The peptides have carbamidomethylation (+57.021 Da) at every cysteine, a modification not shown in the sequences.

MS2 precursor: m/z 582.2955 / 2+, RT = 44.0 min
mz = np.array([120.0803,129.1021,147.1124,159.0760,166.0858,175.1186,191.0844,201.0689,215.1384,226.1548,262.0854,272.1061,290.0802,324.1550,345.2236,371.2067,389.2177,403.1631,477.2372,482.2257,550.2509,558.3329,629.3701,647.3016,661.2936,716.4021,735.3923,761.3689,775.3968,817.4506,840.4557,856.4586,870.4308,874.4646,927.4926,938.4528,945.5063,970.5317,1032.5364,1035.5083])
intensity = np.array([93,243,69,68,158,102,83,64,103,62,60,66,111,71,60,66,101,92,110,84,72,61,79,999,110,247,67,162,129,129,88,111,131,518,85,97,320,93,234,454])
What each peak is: 175.1186 = y1+, 191.0844 = a2+, 201.0689 = b2-H2O+, 272.1061 = b3-H2O+, 345.2236 = y3+, 558.3329 = y5+, 629.3701 = y6+, 716.4021 = y7+, 817.4506 = y8+, 856.4586 = y9-H2O+, 874.4646 = y9+, 927.4926 = y10-H2O+, 945.5063 = y10+, 1032.5364 = y11+
Proposed sequence: MSAGTSANVGIR (0.99)
Elemental formula: C46H82N16O17S
Precursor error: -0.0 ppm
Explained intensity: 36%
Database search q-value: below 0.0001

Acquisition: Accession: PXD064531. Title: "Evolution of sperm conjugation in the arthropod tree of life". Recorded for this sample: organism: Cuerna striata; material: spermatostyles (pooled from several males); extract: SDS-PAGE gel slice, in-gel tryptic digest; fraction: gel slice 3. Peptides were generated by digestion with trypsin. Run on Orbitrap Fusion Lumos.